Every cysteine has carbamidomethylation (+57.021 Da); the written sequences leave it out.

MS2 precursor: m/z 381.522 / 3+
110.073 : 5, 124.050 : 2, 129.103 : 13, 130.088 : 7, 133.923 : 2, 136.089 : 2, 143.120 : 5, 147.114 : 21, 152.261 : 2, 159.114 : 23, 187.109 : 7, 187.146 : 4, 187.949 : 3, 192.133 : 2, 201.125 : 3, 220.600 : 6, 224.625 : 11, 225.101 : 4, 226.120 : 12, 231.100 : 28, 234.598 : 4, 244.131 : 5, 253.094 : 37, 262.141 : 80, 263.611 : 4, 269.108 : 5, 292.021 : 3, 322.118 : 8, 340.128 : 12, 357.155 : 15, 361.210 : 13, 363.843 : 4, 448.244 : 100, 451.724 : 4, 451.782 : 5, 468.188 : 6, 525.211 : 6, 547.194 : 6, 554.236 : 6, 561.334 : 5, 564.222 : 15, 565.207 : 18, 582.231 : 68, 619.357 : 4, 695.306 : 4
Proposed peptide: DHSQGGISVDK
Confidence in the match: 99%
Chemical formula: C46H75N15O19
Theoretical neutral mass: 1141.5364 Da
Precursor neutral mass: 1141.544 Da
Peak identities:
* 110.073 = immonium H
* 129.103 = y1-H2O
* 130.088 = y1-NH3
* 147.114 = y1
* 159.114 = internal SV-CO
* 187.109 = internal SV
* 201.125 = internal IS
* 224.625 = y4++
* 225.101 = a2
* 234.598 = b4++
* 244.131 = y2-H2O
* 253.094 = b2
* 262.141 = y2
* 322.118 = b3-H2O
* 340.128 = b3
* 361.210 = y3
* 448.244 = y4
* 468.188 = b4
* 525.211 = b5
* 554.236 = a6
* 561.334 = y5
* 564.222 = b6-H2O
* 565.207 = b6-NH3
* 582.231 = b6
* 695.306 = b7

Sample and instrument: The sample comes from Homo sapiens. The proteins underwent trypsin digestion. The method of fragmentation was HCD.